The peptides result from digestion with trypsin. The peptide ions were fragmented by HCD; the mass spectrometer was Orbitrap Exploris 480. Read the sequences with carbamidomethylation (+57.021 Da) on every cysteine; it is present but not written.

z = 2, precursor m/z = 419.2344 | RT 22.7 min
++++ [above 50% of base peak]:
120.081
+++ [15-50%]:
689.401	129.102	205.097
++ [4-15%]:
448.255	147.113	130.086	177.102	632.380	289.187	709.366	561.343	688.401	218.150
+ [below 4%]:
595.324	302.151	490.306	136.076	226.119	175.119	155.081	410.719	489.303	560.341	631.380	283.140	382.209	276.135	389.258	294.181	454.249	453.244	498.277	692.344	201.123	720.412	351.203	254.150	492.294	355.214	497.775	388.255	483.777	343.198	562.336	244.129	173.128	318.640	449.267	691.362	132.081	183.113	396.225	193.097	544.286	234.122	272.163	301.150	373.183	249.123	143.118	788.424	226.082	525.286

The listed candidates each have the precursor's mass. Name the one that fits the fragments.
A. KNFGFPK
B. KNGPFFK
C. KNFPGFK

(C)
Match counts for b and y ions: 5 for A, 6 for B and 8 for C.

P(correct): 0.99
What each peak is: 120.081: imm(F), 129.102: y1-18, 130.086: y1-17, 147.113: y1, 155.081: internal-PG, 177.102: internal-GF-28, 205.097: internal-GF, 226.119: b2-17, 294.181: y2, 302.151: internal-FPG, 351.203: y3, 410.719: parent-17^2, 448.255: y4, 544.286: b5, 595.324: y5, 691.362: b6, 692.344: y6-17, 709.366: y6